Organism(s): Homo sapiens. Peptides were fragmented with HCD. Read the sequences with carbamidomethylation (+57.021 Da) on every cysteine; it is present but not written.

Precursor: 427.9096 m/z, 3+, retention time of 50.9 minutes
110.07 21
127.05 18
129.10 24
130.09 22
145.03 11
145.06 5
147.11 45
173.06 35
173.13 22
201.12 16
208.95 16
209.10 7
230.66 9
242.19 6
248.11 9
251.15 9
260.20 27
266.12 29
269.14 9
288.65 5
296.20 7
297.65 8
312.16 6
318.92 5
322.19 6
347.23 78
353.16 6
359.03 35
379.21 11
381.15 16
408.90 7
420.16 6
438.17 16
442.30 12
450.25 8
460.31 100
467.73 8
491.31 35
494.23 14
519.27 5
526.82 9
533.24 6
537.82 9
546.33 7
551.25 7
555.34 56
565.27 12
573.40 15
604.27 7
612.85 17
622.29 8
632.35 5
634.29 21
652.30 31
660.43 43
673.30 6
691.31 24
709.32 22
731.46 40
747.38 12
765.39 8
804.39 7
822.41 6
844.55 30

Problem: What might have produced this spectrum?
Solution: GN[+0.9840]GAHLASILSLK
Match confidence: 0.99

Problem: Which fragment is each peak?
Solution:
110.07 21 immonium H
127.05 18 ?
129.10 24 y1-H2O
130.09 22 y1-NH3
145.03 11 ?
145.06 5 a2
147.11 45 y1
173.06 35 b2
173.13 22 int SI-CO
201.12 16 int SI
208.95 16 ?
209.10 7 int AH
230.66 9 y4(2+)
242.19 6 y2-H2O
248.11 9 ?
251.15 9 int HL
260.20 27 y2
266.12 29 int GAH
269.14 9 ?
288.65 5 ?
296.20 7 ?
297.65 8 ?
312.16 6 ?
318.92 5 ?
322.19 6 int AHL
347.23 78 y3
353.16 6 ?
359.03 35 ?
379.21 11 int GAHL
381.15 16 int N[+0.9840]GAH
408.90 7 y12(3+)
420.16 6 b5-H2O
438.17 16 b5
442.30 12 y4-H2O
450.25 8 ?
460.31 100 y4
467.73 8 ?
491.31 35 y9(2+)
494.23 14 ?
519.27 5 ?
526.82 9 y10(2+)
533.24 6 b6-H2O
537.82 9 ?
546.33 7 y11-H2O(2+)
551.25 7 b6
555.34 56 y11(2+)
565.27 12 ?
573.40 15 y5
604.27 7 ?
612.85 17 y12(2+)
622.29 8 b7
632.35 5 ?
634.29 21 ?
652.30 31 ?
660.43 43 y6
673.30 6 ?
691.31 24 b8-H2O
709.32 22 b8
731.46 40 y7
747.38 12 ?
765.39 8 ?
804.39 7 b9-H2O
822.41 6 b9
844.55 30 y8